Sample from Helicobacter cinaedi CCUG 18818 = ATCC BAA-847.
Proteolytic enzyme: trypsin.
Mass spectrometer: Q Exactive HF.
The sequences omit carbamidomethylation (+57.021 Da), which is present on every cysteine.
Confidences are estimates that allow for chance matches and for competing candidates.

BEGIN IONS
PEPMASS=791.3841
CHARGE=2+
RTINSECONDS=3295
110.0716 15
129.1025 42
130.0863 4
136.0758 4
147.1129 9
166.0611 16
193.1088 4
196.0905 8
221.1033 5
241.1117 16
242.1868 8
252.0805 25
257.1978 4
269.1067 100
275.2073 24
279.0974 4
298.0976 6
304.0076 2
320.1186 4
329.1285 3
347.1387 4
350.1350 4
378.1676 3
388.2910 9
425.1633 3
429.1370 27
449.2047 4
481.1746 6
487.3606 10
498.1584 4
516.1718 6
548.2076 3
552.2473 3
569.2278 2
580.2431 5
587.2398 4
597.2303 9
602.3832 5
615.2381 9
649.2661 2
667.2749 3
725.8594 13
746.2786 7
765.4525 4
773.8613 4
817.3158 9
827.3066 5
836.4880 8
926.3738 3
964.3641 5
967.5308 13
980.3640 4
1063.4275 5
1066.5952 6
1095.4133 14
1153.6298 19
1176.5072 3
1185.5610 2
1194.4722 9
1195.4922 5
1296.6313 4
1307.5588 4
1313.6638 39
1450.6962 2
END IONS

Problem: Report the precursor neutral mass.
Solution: From (m/z − 1.00728) × 2 we get 1580.754 Da.

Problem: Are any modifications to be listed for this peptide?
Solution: Modifications to report: none.

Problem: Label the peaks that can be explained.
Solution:
110.0716	H immonium
129.1025	y1-H2O
130.0863	y1-NH3
136.0758	Y immonium
147.1129	y1
241.1117	a2
242.1868	IK internal
257.1978	y2-H2O
269.1067	b2
275.2073	y2
279.0974	YD internal
298.0976	HC internal
329.1285	CSV-H2O internal
347.1387	CSV internal
350.1350	AYD internal
378.1676	YDV internal
388.2910	y3
429.1370	b3
449.2047	AYDV internal
481.1746	MAYD internal
487.3606	y4
498.1584	b4-H2O
516.1718	b4
548.2076	b9 2+
587.2398	a5
597.2303	b5-H2O
602.3832	y5
615.2381	b5
725.8594	y12 2+
746.2786	b6
765.4525	y6
817.3158	b7
836.4880	y7
967.5308	y8
1066.5952	y9
1095.4133	b9
1153.6298	y10
1194.4722	b10
1296.6313	y11-NH3
1307.5588	b11
1313.6638	y11

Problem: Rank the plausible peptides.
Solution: MHCSVMAYDVIKK - 99%

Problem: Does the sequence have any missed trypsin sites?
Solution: Cleavage did not occur after K12; the total is 1.

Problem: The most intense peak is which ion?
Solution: mz=269.1067; ion=b2; description=the first 2 residues (MH), charge 1+

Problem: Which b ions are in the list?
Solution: b2, b3, b4, b5, b6, b7, b9, b10 and b11.